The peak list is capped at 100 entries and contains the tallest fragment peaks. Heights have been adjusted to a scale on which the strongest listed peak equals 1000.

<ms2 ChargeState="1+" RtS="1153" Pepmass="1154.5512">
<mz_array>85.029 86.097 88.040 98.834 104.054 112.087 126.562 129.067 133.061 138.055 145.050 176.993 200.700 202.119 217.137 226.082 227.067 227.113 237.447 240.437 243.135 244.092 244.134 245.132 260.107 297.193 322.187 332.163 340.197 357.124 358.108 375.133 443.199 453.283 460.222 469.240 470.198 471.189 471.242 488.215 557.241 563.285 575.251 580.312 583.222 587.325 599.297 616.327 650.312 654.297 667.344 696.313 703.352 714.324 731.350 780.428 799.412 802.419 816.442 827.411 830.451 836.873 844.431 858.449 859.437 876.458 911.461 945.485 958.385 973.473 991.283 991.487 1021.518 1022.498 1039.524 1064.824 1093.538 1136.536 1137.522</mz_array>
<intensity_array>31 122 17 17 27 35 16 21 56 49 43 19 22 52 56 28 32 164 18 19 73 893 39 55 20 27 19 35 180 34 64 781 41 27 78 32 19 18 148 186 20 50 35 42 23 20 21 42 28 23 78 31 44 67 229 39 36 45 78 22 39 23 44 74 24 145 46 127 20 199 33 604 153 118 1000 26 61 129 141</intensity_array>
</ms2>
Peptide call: DQMISRIEY
Conf.: 0.99
Molecular formula: C49H79N13O17S; Precursor mass error: +0.1 ppm; Bonds covered: 8 of 8; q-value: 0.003; Order taken from the database: none
Ions assigned:
86.097: Imm-L/I
88.040: a(1)
104.054: Imm-M
112.087: Imm-R-NH3
217.137: internal MI-CO
243.135: internal IE
244.092: b(2)
245.132: internal MI
260.107: internal QM
332.163: internal MIS
375.133: b(3)
460.222: a(4)
470.198: b(4)-H2O
471.189: b(4)-NH3
488.215: b(4)
557.241: b(5)-H2O
563.285: y(4)-NH3
575.251: b(5)
580.312: y(4)
650.312: y(5)-NH3
667.344: y(5)
703.352: a(6)
714.324: b(6)-NH3
731.350: b(6)
780.428: y(6)
816.442: a(7)
827.411: b(7)-NH3
844.431: b(7)
911.461: y(7)
945.485: a(8)
973.473: b(8)
1021.518: y(8)-H2O
1022.498: y(8)-NH3
1039.524: y(8)
1136.536: precursor-H2O
1137.522: precursor-NH3

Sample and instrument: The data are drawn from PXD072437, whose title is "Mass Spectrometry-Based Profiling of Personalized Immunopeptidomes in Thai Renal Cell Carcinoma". Source organism: Homo sapiens. Experimental condition: material: kidney tumour tissue; clinical group: renal cell carcinoma; extract: HLA class I immunopeptides (W6/32 immunoprecipitation); fraction: 2. No protease was used to prepare these peptides. The peptides were measured on Q Exactive HF.